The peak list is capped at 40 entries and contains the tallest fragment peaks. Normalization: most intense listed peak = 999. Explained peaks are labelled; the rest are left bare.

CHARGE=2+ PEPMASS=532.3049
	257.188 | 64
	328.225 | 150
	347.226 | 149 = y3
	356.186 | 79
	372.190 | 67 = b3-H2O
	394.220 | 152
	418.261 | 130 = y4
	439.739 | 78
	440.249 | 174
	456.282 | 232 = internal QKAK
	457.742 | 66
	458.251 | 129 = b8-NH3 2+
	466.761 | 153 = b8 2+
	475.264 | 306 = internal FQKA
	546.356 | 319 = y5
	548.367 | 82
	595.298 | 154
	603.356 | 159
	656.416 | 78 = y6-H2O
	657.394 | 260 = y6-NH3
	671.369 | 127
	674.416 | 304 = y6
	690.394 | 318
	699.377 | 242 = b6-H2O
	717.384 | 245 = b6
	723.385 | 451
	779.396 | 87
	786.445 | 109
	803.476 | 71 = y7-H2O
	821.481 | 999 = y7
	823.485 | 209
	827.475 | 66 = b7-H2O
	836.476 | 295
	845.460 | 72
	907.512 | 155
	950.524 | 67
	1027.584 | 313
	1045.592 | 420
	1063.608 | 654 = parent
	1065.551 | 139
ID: ELFQKAKSL
Confidence: 99%
Mods: none
Calculated mass: 1062.6073 Da
Share of listed intensity explained: 53%
Backbone bonds with an ion: 6 of 8
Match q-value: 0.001
Protein: Serine-protein kinase ATM (ATM, Q13315)
Location: 744-752
Species: Homo sapiens
Precursor neutral mass: 1062.595 Da
Residues whose order the peaks leave open: E1-L2, K7-S8

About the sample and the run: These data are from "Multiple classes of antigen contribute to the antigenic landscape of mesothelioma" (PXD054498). Species sampled: Homo sapiens. No protease was used to prepare these peptides. Data were collected on Bruker Daltonics timsTOF series.